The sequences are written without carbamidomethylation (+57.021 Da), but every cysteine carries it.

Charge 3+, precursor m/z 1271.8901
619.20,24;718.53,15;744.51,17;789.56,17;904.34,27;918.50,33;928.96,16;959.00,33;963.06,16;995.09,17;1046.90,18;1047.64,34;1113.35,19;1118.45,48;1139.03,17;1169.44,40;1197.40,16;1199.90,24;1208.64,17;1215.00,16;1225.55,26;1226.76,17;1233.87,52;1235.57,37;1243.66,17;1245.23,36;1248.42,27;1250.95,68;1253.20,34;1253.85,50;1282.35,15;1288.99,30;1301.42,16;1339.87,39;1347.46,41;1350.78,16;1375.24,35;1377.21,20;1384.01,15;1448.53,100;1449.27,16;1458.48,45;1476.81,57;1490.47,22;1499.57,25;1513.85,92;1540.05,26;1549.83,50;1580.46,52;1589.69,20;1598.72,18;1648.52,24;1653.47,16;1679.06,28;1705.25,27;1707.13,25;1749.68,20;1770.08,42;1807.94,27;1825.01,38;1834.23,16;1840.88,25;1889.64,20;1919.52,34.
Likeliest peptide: M[Oxidation]EQNVDETVKEEATEEQTTEEQTAEEAVEDVEK (0.99)
Chemical formula: C153H245N39O72S
Calculated monoisotopic mass: 3812.6429 Da
Precursor error: +1.4 ppm
Precursor neutral mass: 3812.648 Da
Residues whose order the peaks leave open: M1-Q3, V5-E11, E12-E15, E16-Q17, T18-E20, Q22-T23, E29-V31, E32-K33
Fragment assignments:
619.20,y5
718.53,y6
789.56,y7
904.34,y16++
918.50,y8
995.09,b17-H2O++
1047.64,y9
1118.45,y10
1139.03,y20-H2O++
1169.44,b20++
1233.87,b21++
1248.42,y22++
1288.99,b22-H2O++
1301.42,b11-H2O
1347.46,y12
1375.24,b24-H2O++
1384.01,b24++
1448.53,b12 or b25++
1476.81,y13 or y26++
1648.52,y29++
1705.25,y30++
1749.68,b15
1770.08,b31++
1807.94,y16
1834.23,b32++ or y32++

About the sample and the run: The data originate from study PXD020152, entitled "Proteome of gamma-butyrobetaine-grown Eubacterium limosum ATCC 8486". Biological source: Eubacterium limosum. Sample details: strain: ATCC 8486; genome: CP019962.1; material: cells; treatment: gamma-butyrobetaine as growth substrate; dose: 50 mM; medium: defined anaerobic low salt medium. Protein cleavage by trypsin. Spectra were acquired on Orbitrap Fusion. The fragment scans are low resolution (about ±0.5 m/z).